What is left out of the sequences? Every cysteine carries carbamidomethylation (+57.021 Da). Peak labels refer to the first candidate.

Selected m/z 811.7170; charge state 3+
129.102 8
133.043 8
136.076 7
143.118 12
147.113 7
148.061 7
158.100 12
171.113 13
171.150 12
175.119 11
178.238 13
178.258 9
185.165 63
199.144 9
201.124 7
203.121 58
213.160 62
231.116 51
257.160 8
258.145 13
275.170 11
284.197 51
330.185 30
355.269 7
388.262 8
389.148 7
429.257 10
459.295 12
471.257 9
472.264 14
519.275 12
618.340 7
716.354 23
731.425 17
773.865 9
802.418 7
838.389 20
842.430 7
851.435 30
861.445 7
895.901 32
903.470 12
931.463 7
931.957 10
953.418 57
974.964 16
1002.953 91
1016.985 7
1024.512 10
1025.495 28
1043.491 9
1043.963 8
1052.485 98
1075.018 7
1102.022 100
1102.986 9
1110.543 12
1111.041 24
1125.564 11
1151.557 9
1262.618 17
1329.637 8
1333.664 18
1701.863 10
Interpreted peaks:
171.15  VV-CO internal
175.12  y1+
199.14  VV internal
203.12  a2+
231.12  b2+
330.19  b3+
429.26  b4+
519.28  y5+
618.34  y6+
716.35  y13++
731.43  y7+
773.87  y14++
838.39  y15++
895.90  y16++
903.47  y9+
953.42  y17++
1002.95  y18++
1043.49  y19-H2O++
1043.96  y19-NH3++
1052.49  y19++
1102.02  y20++
1151.56  y21++
Best hit: MVVVVDDEDRENEGDLVMAAAR (very strong, 99%)
Formula: C99H165N29O38S2; Monoisotopic mass: 2432.1312 Da; Matched intensity: 53%; Cleavages seen: 14 of 21; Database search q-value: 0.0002; Observed mass: 2432.129 Da; Order not shown by the fragments: R10-E13, G14-D15, M18-A21
Further peaks fit a co-eluting peptide: IVAVTSCPTGIAHTYMAAEALQK (3+, m/z 811.42): y1+ 147.11, b2+ 213.16, y2+ 275.17, b3+ 284.20, y4+ 459.30, y9+ 1024.51, y10+ 1125.56, y11+ 1262.62, y12+ 1333.66, y16+ 1701.86

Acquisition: Derived from Moorella thermoacetica ATCC 39073. Experimental condition: strain: ATCC 39073. The digesting enzyme was trypsin. Data were collected with HCD fragmentation on Orbitrap Fusion Lumos.